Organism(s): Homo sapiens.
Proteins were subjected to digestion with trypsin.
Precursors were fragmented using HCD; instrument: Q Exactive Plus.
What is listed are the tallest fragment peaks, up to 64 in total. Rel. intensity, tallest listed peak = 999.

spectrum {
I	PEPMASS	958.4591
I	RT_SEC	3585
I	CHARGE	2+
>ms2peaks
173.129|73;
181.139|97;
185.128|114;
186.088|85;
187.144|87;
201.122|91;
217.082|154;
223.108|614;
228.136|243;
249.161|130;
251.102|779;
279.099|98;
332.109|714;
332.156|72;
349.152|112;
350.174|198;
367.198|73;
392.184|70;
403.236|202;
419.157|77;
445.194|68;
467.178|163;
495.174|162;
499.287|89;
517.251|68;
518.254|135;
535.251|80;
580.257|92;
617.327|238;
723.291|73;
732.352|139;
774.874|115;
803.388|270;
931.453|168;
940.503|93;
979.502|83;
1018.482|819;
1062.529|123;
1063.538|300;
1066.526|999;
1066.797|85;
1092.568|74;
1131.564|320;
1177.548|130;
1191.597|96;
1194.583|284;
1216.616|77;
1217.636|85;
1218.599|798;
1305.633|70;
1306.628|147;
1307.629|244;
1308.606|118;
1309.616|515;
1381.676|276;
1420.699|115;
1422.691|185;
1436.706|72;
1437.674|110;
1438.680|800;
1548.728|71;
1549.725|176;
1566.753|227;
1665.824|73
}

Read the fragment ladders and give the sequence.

Precursor at m/z 958.4591 and 2+, hence neutral mass 1914.904 Da.

y-ion series, C-terminus onward, starting at 19.018 (water plus a proton):
y1 185.128: +166.110 = R(+10.01)
y3 403.236: +218.108 = a gap (could be A + F, in either order)
y4 518.254: +115.018 = D
y5 617.327: +99.073 = V
y6 732.352: +115.025 = D
y7 803.388: +71.036 = A
y8 931.453: +128.065 = Q
y9 1018.482: +87.029 = S
y10 1131.564: +113.082 = L/I
y11 1218.599: +87.035 = S
y12 1381.676: +163.077 = Y
y13 1438.680: +57.004 = G
y14 1566.753: +128.073 = Q
y15 1665.824: +99.071 = V
How far from the last y ion to MH+? 250.09 = a gap (could be C + F, or S + Y, in either order)

The b ions, taken from the N-terminus, build up from a proton (1.007):
b2 251.102: +250.095 = a gap (could be C + F, or S + Y, in either order)
b3 350.174: +99.072 = V
b5 535.251: +185.077 = a gap (could be A + N, or G + Q, in either order)

Partial sequence: <gap 250.095>VQGYSLSQADVD<gap 218.108>R(+10.01). Leu and Ile weigh the same, so both are written L.

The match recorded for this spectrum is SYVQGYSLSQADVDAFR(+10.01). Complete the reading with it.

SY accounts for the 250.095 gap (calc. 250.095).
AF accounts for the 218.108 gap (calc. 218.106).
Peptide mass: 1914.899 Da (calculated).

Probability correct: 0.99
Peak assignments: 1018.482 (y9) | 1438.680 (y13) | 1218.599 (y11) | 251.102 (b2) | 223.108 (a2) | 1131.564 (y10) | 1381.676 (y12) | 803.388 (y7) | 228.136 (int VQ) | 617.327 (y5) | 1566.753 (y14) | 403.236 (y3) | 350.174 (b3) | 1549.725 (y14-NH3) | 931.453 (y8) | 732.352 (y6) | 518.254 (y4) | 774.874 (y14-H2O++) | 1420.699 (y13-H2O) | 185.128 (y1) | 349.152 (int QGY) | 201.122 (int SL) | 186.088 (int QG) | 535.251 (b5) | 173.129 (int SL-CO) | 1665.824 (y15) | 332.156 (b3-H2O) | 1548.728 (y14-H2O) | 517.251 (b5-H2O)